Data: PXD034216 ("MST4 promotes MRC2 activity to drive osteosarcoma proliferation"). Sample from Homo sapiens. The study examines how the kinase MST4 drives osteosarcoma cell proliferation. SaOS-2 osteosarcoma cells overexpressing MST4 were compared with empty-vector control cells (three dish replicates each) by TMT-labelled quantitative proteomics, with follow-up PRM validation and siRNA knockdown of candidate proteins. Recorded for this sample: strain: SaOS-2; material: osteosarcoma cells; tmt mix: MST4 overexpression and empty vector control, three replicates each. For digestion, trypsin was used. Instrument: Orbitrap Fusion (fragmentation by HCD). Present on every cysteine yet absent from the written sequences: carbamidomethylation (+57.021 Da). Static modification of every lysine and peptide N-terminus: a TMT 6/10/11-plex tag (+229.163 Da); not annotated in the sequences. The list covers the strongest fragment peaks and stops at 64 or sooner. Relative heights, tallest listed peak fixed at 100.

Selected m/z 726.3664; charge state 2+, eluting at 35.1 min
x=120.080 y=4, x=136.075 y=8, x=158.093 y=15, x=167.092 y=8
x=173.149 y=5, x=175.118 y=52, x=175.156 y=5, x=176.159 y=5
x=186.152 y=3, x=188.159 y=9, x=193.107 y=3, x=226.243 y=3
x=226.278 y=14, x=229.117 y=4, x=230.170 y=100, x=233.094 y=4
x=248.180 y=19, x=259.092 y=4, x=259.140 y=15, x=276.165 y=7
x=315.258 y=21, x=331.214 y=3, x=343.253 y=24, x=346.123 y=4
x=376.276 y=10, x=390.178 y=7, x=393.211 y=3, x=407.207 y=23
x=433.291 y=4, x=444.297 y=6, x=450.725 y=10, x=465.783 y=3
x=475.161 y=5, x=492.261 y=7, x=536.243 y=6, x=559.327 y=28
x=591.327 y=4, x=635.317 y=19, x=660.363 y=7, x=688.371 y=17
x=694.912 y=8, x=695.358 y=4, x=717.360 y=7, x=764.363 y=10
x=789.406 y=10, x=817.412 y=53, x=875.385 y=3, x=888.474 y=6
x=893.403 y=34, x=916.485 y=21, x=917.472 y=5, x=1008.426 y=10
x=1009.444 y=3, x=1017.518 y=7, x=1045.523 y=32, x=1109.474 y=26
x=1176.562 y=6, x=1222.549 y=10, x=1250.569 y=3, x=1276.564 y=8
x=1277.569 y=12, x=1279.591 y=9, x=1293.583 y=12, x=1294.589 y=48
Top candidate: LTDEEVEMTR
ID confidence: almost certain, 99%
Modifications: only the fixed ones
Molecular formula: C57[13C]4H103N14[15N]O23S
Calculated monoisotopic mass: 1450.7176 Da
Precursor error: +0.4 ppm
Protein: Mitochondrial-processing peptidase subunit alpha (PMPCA, Q10713)
Location: 176-185
Species: Homo sapiens
Observed mass: 1450.718 Da
Residues the ladder does not order: none
Fragment annotation:
mz,ion
175.118,y1
276.165,y2
407.207,y3
536.243,y4
635.317,y5
764.363,y6
893.403,y7
1008.426,y8
1109.474,y9
343.253,b1
444.297,b2
559.327,b3
688.371,b4
817.412,b5
916.485,b6
1045.523,b7
1176.562,b8
158.093,y1-NH3
259.140,y2-NH3
390.178,y3-NH3
875.385,y7-H2O
315.258,a1
717.360,precursor-H2O++
229.117,int EV
233.094,int MT
259.092,int EE
346.123,int TDE
230.170,tag ion